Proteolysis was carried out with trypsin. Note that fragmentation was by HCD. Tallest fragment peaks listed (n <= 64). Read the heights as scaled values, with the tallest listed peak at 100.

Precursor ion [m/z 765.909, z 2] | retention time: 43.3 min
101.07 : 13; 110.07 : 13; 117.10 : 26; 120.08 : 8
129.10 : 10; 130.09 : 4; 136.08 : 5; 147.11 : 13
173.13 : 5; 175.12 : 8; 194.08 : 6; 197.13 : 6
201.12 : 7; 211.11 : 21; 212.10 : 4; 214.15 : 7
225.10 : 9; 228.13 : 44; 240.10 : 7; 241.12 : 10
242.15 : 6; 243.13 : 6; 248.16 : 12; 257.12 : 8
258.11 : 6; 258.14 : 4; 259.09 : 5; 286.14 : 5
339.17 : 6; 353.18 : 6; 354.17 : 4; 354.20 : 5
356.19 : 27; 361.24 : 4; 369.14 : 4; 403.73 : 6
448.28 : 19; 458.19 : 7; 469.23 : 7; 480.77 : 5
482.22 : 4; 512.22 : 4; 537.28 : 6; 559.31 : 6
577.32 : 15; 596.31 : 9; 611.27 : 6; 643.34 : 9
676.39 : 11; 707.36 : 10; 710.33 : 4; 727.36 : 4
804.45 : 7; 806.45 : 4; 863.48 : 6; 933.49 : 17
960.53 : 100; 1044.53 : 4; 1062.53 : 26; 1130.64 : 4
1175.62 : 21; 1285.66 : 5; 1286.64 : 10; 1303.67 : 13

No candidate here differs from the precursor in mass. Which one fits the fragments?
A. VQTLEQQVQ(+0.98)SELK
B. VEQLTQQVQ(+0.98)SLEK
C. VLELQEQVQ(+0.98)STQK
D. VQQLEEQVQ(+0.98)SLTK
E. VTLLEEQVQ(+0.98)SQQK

Option: D; peptide: VQQLEEQVQ(+0.98)SLTK.

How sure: 0.99
Assignments: 228.13 (b2), 356.19 (b3), 1062.53 (y9), 211.11 (b2-NH3), 1175.62 (y10), 448.28 (y4), 933.49 (y8), 577.32 (y5), 1303.67 (y11), 147.11 (y1), 101.07 (imm(Q)), 248.16 (y2), 676.39 (y6), 707.36 (y12-H2O++), 129.10 (y1-H2O), 1286.64 (y11-NH3), 643.34 (y11-H2O++), 257.12 (internal QQ), 804.45 (y7), 201.12 (internal SL), 240.10 (internal EQ-H2O), 214.15 (internal QL-CO), 339.17 (b3-NH3), 258.11 (internal EQ), 242.15 (internal QL), 243.13 (internal LE), 559.31 (y5-H2O), 1285.66 (y11-H2O), 259.09 (internal EE), 173.13 (internal SL-CO), 710.33 (b6-NH3), 1044.53 (y9-H2O), 361.24 (y3), 130.09 (y1-NH3), 727.36 (b6)